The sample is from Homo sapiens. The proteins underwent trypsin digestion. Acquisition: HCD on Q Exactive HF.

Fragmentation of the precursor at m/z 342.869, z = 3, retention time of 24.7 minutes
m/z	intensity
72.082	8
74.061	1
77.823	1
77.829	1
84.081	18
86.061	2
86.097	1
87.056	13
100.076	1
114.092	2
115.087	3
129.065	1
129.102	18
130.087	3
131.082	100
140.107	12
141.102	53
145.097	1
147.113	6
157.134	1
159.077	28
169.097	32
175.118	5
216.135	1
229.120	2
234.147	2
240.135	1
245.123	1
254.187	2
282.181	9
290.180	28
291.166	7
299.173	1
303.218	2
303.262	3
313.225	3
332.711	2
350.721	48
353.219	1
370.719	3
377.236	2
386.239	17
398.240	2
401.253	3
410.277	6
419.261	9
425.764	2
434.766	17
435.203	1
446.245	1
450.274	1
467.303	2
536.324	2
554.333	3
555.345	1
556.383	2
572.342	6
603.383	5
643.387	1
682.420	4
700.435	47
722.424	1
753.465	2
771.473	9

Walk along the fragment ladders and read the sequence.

Precursor (3+) at m/z 342.869: neutral mass 1025.585 Da.

The y-ion series, read from the C-terminus, with a start of 19.018 (water plus a proton):
y1 147.113: +128.095 = K
y2 234.147: +87.034 = S
y3 291.166: +57.019 = G
y4 419.261: +128.095 = K
y? 603.383: +184.122 = maybe A + L/I; order not shown
y? 700.435: +97.052 = P
y? 771.473: +71.038 = A
From the last y ion to the whole peptide (MH+): 255.12 = a stretch that the mass alone does not identify

So far the sequence reads <255.12>AP<184.122>KGSK, with masses in place of the unread parts.

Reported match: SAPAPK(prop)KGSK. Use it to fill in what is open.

SAP accounts for the 255.12 gap (calc. 255.122).
K(prop) accounts for the 184.122 gap (calc. 184.121).
Whole peptide: calculated 1025.587 Da, measured 1025.585.

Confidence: 90%
Fragment assignments: 147.11 is y1 | 74.06 is y1^2 | 234.15 is y2 | 291.17 is y3 | 419.26 is y4 | 603.38 is y5 | 700.44 is y6 | 350.72 is y6^2 | 771.47 is y7 | 386.24 is y7^2 | 434.77 is y8^2 | 290.18 is y8^3 | 159.08 is b2 | 129.10 is y1-18 | 130.09 is y1-17 | 216.14 is y2-18 | 401.25 is y4-18 | 682.42 is y6-18 | 753.47 is y7-18 | 377.24 is y7-18^2 | 425.76 is y8-18^2 | 131.08 is a2 | 141.10 is internal-AP-28 | 169.10 is internal-AP | 240.14 is internal-APA | 254.19 is internal-PK(prop)-28 | 282.18 is internal-PK(prop) | 313.23 is internal-K(prop)K | 353.22 is internal-APK(prop) | 410.28 is internal-PK(prop)K | 450.27 is internal-PAPK(prop) | 554.33 is internal-PK(prop)KGS | 84.08 is imm(K-17)